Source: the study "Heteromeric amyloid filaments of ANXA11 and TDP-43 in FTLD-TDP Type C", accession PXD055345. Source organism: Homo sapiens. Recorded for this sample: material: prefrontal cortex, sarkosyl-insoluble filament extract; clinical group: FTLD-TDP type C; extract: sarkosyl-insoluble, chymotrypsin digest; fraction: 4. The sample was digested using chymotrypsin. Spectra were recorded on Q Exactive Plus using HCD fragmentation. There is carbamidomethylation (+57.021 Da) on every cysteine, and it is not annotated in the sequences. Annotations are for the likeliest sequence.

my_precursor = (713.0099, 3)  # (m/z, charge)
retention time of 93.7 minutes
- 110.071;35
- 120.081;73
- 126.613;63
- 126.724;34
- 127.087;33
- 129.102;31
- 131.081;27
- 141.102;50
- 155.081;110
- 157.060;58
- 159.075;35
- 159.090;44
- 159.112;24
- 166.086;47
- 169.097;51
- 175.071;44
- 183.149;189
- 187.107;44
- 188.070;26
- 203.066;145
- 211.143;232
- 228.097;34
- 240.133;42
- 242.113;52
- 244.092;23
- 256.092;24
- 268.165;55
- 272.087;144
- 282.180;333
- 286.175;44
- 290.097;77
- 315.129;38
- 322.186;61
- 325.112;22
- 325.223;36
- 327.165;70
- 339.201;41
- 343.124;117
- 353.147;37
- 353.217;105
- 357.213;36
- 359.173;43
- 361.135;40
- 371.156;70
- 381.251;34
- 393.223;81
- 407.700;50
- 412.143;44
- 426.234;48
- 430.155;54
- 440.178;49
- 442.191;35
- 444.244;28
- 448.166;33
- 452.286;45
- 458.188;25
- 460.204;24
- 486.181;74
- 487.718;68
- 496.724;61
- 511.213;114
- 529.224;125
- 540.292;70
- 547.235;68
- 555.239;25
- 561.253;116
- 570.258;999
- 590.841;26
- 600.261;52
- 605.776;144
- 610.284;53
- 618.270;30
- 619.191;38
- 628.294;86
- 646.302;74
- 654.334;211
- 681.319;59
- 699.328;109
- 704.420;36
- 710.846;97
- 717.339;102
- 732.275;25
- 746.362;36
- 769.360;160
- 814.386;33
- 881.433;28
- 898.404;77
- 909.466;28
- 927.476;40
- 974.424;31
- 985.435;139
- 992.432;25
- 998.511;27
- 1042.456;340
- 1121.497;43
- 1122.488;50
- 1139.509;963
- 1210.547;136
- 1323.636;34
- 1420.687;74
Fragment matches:
166.086,y1
322.186,y2
393.223,y3
540.292,y4
654.334,y5
769.360,y6
898.404,y7
985.435,y8
1042.456,y9
1139.509,y10
570.258,y10^2+
1210.547,y11
605.776,y11^2+
1323.636,y12
1420.687,y13
710.846,y13^2+
746.362,y14^2+
203.066,b2
290.097,b3
361.135,b4
448.166,b5
547.235,b6
646.302,b7
717.339,b8
814.386,b9
927.476,b10
998.511,b11
1121.497,y10-H2O
1122.488,y10-NH3
561.253,y10-H2O^2+
272.087,b3-H2O
343.124,b4-H2O
430.155,b5-H2O
529.224,b6-H2O
628.294,b7-H2O
699.328,b8-H2O
909.466,b10-H2O
175.071,a2
127.087,PG-CO internal
131.081,SA-CO internal
141.102,AP-CO internal
155.081,PG internal
159.075,SA internal
159.112,SV-CO internal
169.097,AP internal
183.149,PL-CO internal
187.107,SV internal
211.143,PL internal
242.113,PGS internal
268.165,VAP internal
282.180,APL internal
286.175,SVV internal
339.201,LAPG internal
353.217,APLA internal
357.213,ASVV internal
371.156,PGSE internal
381.251,VAPL internal
486.181,PGSED internal
120.081,imm F
Suggested sequence: SDSASVVAPLAPGSEDNFARF, almost certain, 99%
PTMs: none; Chemical formula: C93H141N25O33; Calculated monoisotopic mass: 2136.0124 Da; Error: -2.1 ppm; Matched intensity: 80%; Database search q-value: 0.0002; Protein's organism: Homo sapiens; Neutral mass: 2136.008 Da; Order not fixed by the main ion series: S1-D2